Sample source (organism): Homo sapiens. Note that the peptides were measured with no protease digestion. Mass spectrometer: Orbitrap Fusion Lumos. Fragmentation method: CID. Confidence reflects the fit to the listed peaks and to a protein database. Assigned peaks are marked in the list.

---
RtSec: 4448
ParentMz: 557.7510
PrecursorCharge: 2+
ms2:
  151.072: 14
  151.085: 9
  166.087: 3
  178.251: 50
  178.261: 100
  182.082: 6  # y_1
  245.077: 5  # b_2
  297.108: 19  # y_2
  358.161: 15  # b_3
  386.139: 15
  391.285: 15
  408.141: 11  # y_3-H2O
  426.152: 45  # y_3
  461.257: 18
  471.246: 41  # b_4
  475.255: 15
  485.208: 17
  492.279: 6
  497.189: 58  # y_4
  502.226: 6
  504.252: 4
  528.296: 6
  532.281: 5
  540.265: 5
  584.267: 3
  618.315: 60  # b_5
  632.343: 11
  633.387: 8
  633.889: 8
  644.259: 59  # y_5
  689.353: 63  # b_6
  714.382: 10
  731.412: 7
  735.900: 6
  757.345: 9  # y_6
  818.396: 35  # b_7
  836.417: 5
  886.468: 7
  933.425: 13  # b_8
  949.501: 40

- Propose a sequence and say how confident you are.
  DEIIFAEDY (99%)

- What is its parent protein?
  LIM and cysteine-rich domains protein 1 (LMCD1, Q9NZU5), residues 312 to 320.

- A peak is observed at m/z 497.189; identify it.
  It is y_4 at m/z 497.189: the last 4 residues (AEDY), charge 1+.

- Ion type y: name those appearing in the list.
  y1, y2, y3, y4, y5 and y6.

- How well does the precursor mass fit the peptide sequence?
  By calculation the m/z is 557.7506, which means an error of +0.7 ppm.